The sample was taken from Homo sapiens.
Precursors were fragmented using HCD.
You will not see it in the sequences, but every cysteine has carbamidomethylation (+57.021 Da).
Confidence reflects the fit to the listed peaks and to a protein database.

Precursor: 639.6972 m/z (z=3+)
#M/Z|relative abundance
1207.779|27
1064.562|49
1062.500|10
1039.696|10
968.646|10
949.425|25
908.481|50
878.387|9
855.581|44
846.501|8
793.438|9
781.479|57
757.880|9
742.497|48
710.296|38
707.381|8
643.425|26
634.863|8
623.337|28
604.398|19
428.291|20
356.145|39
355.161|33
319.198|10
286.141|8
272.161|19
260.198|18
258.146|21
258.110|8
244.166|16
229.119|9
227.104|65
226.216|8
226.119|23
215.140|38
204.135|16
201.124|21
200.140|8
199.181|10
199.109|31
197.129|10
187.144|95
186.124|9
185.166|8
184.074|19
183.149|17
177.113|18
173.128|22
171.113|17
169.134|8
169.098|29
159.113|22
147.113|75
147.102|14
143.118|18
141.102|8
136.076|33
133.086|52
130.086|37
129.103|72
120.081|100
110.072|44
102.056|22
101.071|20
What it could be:
  PEEPQEPAAIIVNLLRK	0.98
PTMs: none
Calculated monoisotopic mass: 1916.0731 Da
Bond coverage: 9 of 16
Source protein: NLR family member X1 (NLRX1, Q86UT6)
Residues: 262-278
Species: Homo sapiens
Neutral mass: 1916.070 Da
Ions assigned:
- 101.071: Imm-Q
- 102.056: Imm-E
- 129.103: y(1)-H2O
- 130.086: y(1)-NH3
- 147.113: y(1)
- 199.109: a(2)
- 200.140: y(3)-NH3^2
- 227.104: b(2)
- 355.161: internal EPQ
- 356.145: b(3)
- 428.291: y(7)^2
- 604.398: y(11)^2
- 643.425: y(5)
- 710.296: b(6)
- 742.497: y(6)
- 781.479: y(14)^2
- 855.581: y(7)
- 878.387: b(8)
- 949.425: b(9)
- 968.646: y(8)
- 1039.696: y(9)
- 1062.500: b(10)
- 1207.779: y(11)